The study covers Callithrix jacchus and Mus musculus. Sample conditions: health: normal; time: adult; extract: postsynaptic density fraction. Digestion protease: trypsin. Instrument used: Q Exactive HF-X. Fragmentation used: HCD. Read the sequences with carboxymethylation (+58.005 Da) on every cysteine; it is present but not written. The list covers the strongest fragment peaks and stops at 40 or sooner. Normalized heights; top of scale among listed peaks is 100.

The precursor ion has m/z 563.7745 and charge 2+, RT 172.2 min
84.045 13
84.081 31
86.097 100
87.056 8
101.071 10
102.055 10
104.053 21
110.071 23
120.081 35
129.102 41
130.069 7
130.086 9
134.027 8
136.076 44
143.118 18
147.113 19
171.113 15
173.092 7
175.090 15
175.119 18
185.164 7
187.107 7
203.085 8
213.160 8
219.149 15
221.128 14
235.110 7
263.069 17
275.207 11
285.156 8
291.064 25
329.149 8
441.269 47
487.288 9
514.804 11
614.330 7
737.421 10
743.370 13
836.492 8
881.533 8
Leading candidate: CEVALDYKK
Probability: 70%
Lower-ranked matches: none of these [30%]
Assignments: imm(E-H2O) (84.045), imm(K-NH3) (84.081), imm(L/I) (86.097), imm(E) (102.055), y1-H2O (129.102), y1-NH3 (130.086), a1 (134.027), imm(Y) (136.076), y1 (147.113), a2 (263.069), y2 (275.207), b2 (291.064), y6 (737.421), y7 (836.492)